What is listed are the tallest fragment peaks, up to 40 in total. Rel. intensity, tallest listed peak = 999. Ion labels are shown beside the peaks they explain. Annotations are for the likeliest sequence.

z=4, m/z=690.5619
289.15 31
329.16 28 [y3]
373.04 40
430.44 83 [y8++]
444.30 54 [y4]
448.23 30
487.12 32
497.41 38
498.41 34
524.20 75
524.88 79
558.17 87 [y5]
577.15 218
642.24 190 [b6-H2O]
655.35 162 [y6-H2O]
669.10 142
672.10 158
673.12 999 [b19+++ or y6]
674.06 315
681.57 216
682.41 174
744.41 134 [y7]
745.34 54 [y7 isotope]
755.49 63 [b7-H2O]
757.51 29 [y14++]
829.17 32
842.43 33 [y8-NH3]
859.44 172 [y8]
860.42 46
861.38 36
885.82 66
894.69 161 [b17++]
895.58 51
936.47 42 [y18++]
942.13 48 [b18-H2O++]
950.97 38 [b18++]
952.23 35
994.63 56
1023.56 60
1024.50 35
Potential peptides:
- EDKSEAIDGN(deam)GEIKGENIDADNDGPR (prob. 0.70)
- EDKSEAIDGNGEIKGEN(deam)IDADNDGPR (prob. 0.05)
Observed mass: 2758.218 Da

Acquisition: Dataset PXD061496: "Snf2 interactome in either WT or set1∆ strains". Organism(s): Saccharomyces cerevisiae. Sample conditions: material: Snf2-GFP affinity purification; extract: GFP nanobody pull-down, in-gel trypsin digest. Protein cleavage by trypsin. MS/MS acquired on Orbitrap Fusion. Fragments were measured at unit resolution, so match them within 0.5 m/z.